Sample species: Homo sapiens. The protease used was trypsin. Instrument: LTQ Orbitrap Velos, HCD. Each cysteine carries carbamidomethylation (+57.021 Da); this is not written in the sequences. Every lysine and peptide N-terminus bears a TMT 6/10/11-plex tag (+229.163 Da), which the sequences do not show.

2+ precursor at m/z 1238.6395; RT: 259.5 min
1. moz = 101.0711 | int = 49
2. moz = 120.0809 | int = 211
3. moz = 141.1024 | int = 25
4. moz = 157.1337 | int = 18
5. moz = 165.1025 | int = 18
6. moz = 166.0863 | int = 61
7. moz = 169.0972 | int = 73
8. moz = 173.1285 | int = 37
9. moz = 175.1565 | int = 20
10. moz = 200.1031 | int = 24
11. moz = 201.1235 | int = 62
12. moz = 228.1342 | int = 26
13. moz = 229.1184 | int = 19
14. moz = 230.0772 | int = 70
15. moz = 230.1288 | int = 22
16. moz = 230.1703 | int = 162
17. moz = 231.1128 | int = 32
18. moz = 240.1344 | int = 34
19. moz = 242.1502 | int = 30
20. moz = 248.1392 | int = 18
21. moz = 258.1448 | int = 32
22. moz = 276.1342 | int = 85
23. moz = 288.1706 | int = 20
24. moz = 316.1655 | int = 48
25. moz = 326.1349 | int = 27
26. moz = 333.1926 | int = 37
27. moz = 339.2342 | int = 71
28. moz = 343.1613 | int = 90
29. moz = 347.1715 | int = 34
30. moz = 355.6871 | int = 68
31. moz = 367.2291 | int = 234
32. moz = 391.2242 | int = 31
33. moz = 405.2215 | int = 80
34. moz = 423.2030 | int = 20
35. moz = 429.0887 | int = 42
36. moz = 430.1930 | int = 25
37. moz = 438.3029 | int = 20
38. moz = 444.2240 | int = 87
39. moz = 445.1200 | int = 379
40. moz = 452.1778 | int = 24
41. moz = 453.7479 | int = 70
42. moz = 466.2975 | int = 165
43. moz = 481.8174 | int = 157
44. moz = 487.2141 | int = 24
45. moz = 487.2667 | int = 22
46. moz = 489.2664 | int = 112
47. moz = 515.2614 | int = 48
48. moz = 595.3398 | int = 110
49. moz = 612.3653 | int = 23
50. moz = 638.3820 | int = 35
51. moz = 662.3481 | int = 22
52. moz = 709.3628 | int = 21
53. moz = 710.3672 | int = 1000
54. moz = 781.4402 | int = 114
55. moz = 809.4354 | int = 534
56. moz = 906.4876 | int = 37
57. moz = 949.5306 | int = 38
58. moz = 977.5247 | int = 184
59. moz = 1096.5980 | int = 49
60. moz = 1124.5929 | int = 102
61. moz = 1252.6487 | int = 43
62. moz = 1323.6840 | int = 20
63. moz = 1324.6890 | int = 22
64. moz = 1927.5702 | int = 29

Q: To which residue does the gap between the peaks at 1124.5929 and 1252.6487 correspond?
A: The gap equals 128.0558 and corresponds to glutamine (Q), which has a residue mass of 128.0586.

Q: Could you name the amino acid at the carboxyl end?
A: That is phenylalanine (F).

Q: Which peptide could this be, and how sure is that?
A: HVEDVPAFQALGSLNDLQFF
How sure: secure, 99%

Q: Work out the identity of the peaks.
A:
m/z 101.0711: Imm-Q
m/z 120.0809: Imm-F
m/z 141.1024: internal PA-CO
m/z 166.0863: y1
m/z 169.0972: internal PA
m/z 173.1285: internal SL-CO
m/z 200.1031: internal QA
m/z 201.1235: internal SL
m/z 228.1342: internal LN
m/z 229.1184: internal VE
m/z 230.0772: internal ND
m/z 230.1703: whole tag
m/z 240.1344: internal LGS-H2O
m/z 242.1502: internal LQ
m/z 248.1392: internal FQ-CO
m/z 258.1448: internal LGS
m/z 276.1342: internal FQ
m/z 316.1655: internal PAF
m/z 339.2342: a1
m/z 343.1613: internal LND
m/z 347.1715: internal AFQ
m/z 367.2291: b1
m/z 423.2030: y3-H2O
m/z 430.1930: internal SLND
m/z 438.3029: a2
m/z 444.2240: internal PAFQ
m/z 466.2975: b2
m/z 515.2614: internal PAFQA
m/z 595.3398: b3
m/z 662.3481: b10^2+
m/z 710.3672: b4
m/z 781.4402: a5
m/z 809.4354: b5
m/z 906.4876: b6
m/z 949.5306: a7
m/z 977.5247: b7
m/z 1096.5980: a8
m/z 1124.5929: b8
m/z 1252.6487: b9
m/z 1323.6840: b10
m/z 1324.6890: b10 iso1